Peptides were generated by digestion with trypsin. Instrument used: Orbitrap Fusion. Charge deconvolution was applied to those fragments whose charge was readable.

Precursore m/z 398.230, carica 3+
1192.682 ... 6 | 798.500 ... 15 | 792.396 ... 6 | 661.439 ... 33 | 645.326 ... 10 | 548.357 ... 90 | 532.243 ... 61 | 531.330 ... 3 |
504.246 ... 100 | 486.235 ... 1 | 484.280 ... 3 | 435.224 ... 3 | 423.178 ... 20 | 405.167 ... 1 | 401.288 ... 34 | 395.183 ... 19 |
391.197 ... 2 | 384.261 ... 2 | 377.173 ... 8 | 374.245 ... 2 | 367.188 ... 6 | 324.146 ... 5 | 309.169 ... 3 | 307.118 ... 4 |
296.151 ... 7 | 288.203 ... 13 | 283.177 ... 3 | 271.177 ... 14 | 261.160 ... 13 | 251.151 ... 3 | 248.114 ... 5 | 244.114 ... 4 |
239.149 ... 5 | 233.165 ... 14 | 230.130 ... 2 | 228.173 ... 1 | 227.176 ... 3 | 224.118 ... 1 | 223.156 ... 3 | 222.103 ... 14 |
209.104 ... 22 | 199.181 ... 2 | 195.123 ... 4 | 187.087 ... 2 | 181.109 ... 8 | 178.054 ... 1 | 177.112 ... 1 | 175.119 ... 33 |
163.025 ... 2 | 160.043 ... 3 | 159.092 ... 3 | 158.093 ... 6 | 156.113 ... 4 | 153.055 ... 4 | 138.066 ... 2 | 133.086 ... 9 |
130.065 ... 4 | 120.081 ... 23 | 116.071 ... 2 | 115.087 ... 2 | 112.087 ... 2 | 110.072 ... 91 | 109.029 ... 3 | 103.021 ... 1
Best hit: HAWHLFILR (firm, 99%)
Modified residues: none | Chemical formula: C59H85N17O10 | Intensity explained: 85% | Bond coverage: 7 of 8 | Neutral mass: 1191.668 Da
Peak annotations: Imm-H at 110.072, Imm-R-NH3 at 112.087, Imm-F at 120.081, y1-NH3 at 158.093, Imm-W at 159.092, y1 at 175.119, a2 at 181.109, int(IL-CO) at 199.181, b2 at 209.104, int(HL-CO) at 223.156, int(IL) at 227.176, int(LF-CO) at 233.165, int(HL) at 251.151, int(LF) at 261.160, y2-NH3 at 271.177, y2 at 288.203, int(WH-CO) at 296.151, int(WH) at 324.146, a3 at 367.188, int(LFI) at 374.245, b3-H2O at 377.173, y3-NH3 at 384.261, b3 at 395.183, y3 at 401.288, y7-NH3²⁺ at 484.280, a4 at 504.246, y4-NH3 at 531.330, b4 at 532.243, y4 at 548.357, b5 at 645.326, y5 at 661.439, b6 at 792.396, y6 at 798.500, prec at 1192.682